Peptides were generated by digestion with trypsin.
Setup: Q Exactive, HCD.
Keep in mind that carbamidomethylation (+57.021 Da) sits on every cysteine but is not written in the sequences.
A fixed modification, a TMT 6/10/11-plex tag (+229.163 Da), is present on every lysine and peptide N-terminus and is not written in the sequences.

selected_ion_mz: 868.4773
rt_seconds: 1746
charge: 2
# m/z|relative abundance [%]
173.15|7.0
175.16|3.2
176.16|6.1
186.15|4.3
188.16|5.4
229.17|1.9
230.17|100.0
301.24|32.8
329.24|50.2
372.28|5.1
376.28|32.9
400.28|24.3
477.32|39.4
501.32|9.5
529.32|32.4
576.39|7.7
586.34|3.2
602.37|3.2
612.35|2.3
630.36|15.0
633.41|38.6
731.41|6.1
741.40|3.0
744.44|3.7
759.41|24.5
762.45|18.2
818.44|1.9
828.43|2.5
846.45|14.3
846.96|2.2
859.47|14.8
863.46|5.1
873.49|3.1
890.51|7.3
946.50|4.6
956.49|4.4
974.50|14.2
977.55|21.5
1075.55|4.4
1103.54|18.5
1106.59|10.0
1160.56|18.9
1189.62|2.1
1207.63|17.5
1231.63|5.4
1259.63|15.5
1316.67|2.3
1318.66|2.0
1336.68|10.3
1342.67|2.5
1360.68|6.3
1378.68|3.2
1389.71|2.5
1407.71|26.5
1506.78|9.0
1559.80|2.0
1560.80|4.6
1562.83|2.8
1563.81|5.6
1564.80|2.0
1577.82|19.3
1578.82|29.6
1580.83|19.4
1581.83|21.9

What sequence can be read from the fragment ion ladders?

The precursor's neutral mass is 1734.940 Da, given m/z 868.4773 and charge 2+.

The y series goes from the C-terminus, and its starting value is water plus a proton (19.018):
y1 376.28: +357.26 = K(+229.16)
y2 477.32: +101.04 = T
y3 576.39: +99.07 = V
y4 633.41: +57.02 = G
y5 762.45: +129.04 = E
y6 890.51: +128.06 = Q
y7 977.55: +87.04 = S
y8 1106.59: +129.04 = E
y9 1207.63: +101.04 = T
y10 1336.68: +129.05 = E
y11 1407.71: +71.03 = A
End of the y ladder to MH+: 328.24 = V with the terminal +229.16

For the b series, read from the N-terminus and start from a proton (1.007):
b1 329.24: +328.23 = V with the terminal +229.16
b2 400.28: +71.04 = A
b3 529.32: +129.04 = E
b4 630.36: +101.04 = T
b5 759.41: +129.05 = E
b6 846.45: +87.04 = S
b7 974.50: +128.05 = Q
b8 1103.54: +129.04 = E
b9 1160.56: +57.02 = G
b10 1259.63: +99.07 = V
b11 1360.68: +101.05 = T
Between the last b ion and the whole peptide (MH+ - H2O): 357.26 = K(+229.16)

Peptide: VAETESQEGVTK | calculated mass: 1734.941 Da.

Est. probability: 0.99
Identified fragments:
ion	m/z
whole tag	230.17
b1+	329.24
y2+	477.32
y4+	633.41
y1+	376.28
a1+	301.24
b3+	529.32
y11+	1407.71
b5+	759.41
b2+	400.28
y7+	977.55
b9+	1160.56
b8+	1103.54
y5+	762.45
y9+	1207.63
b10+	1259.63
b4+	630.36
precursor-H2O++	859.47
b6+	846.45
b7+	974.50
y10+	1336.68
y8+	1106.59
a3+	501.32
y3+	576.39
y6+	890.51
b11+	1360.68
a5+	731.41
a10+	1231.63
a2+	372.28
a7+	946.50
b7-H2O+	956.49
a8+	1075.55
y5-H2O+	744.44
a4+	602.37
y6-NH3+	873.49
b5-H2O+	741.40
b11-H2O+	1342.67
b6-H2O+	828.43
y11-H2O+	1389.71
b4-H2O+	612.35
y9-H2O+	1189.62
y10-H2O+	1318.66
a6+	818.44